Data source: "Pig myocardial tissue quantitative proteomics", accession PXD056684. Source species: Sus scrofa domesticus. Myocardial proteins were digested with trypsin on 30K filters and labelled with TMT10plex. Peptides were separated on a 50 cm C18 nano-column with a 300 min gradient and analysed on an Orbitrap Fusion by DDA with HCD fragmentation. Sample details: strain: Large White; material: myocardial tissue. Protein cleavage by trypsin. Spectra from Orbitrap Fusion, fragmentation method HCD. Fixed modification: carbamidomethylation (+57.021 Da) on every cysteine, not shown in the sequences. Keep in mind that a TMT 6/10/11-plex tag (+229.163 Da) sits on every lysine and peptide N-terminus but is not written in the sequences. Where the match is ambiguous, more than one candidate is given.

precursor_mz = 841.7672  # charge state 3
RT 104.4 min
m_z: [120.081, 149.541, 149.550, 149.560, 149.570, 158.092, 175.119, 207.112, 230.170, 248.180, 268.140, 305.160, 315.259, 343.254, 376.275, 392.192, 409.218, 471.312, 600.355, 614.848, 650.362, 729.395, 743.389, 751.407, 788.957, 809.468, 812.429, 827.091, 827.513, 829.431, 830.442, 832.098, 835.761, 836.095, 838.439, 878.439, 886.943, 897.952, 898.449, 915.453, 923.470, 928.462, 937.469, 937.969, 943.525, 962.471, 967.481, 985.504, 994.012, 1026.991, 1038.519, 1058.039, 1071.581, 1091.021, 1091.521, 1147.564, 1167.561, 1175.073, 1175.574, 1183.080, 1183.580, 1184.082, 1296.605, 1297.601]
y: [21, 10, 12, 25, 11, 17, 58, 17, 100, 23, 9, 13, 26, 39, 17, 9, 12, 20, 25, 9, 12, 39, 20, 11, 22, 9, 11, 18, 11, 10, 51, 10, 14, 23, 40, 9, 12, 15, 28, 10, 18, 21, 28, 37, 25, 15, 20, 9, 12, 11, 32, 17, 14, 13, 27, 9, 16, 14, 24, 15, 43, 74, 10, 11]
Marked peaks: 175.119 -> y1 | 409.218 -> y3 | 650.362 -> y5 | 751.407 -> y6 | 838.439 -> y7 | 967.481 -> y8 | 1038.519 -> y9 | 1167.561 -> y10 | 1296.605 -> y11 | 897.952 -> y15++ | 962.471 -> y16++ | 1026.991 -> y17++ | 1091.021 -> y18++ | 343.254 -> b1 | 471.312 -> b2 | 600.355 -> b3 | 729.395 -> b4 | 830.442 -> b5 | 943.525 -> b6 | 1071.581 -> b7 | 743.389 -> b10++ | 886.943 -> b13++ | 937.469 -> b14++ | 994.012 -> b15++ | 1058.039 -> b16++ | 158.092 -> y1-NH3 | 305.160 -> y2-NH3 | 392.192 -> y3-NH3 | 812.429 -> b5-H2O | 878.439 -> b13-NH3++ | 928.462 -> b14-H2O++ | 985.504 -> b15-NH3++ | 315.259 -> a1 | 835.761 -> precursor-H2O+++ | 836.095 -> precursor-NH3+++ | 120.081 -> imm F | 230.170 -> cleaved tag | 898.449 -> y15++ isotope | 937.969 -> b14++ isotope | 1091.521 -> y18++ isotope | 1297.601 -> y11 isotope
Best match: LQEETLQREEAESTLQSFR 99%
Calculated mass: 2522.2816 Da; Precursor mass error: -0.7 ppm; Backbone bonds with an ion: 17 of 18; Observed mass: 2522.280 Da; Stretches of unproven order: S17-F18